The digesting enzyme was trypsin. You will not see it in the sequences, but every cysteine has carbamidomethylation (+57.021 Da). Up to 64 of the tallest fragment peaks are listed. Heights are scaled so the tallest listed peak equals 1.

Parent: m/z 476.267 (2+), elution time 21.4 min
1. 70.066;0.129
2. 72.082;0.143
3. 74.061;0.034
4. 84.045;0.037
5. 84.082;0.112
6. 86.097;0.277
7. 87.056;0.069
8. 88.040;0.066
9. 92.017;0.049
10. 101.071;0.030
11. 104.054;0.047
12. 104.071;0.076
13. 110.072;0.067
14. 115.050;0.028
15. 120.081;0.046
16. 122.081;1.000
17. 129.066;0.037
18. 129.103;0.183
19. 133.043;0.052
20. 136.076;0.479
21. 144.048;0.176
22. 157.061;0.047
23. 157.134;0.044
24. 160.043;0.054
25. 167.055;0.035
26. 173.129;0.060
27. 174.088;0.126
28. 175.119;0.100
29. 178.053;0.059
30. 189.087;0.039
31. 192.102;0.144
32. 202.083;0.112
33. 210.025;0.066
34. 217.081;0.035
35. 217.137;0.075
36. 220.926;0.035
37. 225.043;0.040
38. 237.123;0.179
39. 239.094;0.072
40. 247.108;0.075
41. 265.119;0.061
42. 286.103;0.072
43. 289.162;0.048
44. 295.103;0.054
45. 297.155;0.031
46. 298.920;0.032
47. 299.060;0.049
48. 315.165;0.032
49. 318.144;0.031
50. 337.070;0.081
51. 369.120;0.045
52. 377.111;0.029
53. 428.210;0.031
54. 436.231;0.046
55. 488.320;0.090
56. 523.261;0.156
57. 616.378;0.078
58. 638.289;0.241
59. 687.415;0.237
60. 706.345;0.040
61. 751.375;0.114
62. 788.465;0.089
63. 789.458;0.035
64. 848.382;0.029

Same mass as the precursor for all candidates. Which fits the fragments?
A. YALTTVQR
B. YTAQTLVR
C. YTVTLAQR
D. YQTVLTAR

Answer: B

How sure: 99%
What each peak is:
| m/z | ion |
|---|---|
| 72.082 | imm V |
| 74.061 | imm T |
| 84.045 | imm Q-NH3 |
| 86.097 | imm L/I |
| 101.071 | imm Q |
| 136.076 | imm Y |
| 175.119 | y1 |
| 237.123 | a2 |
| 247.108 | b2-H2O |
| 265.119 | b2 |
| 318.144 | b3-H2O |
| 488.320 | y4 |
| 616.378 | y5 |
| 687.415 | y6 |
| 788.465 | y7 |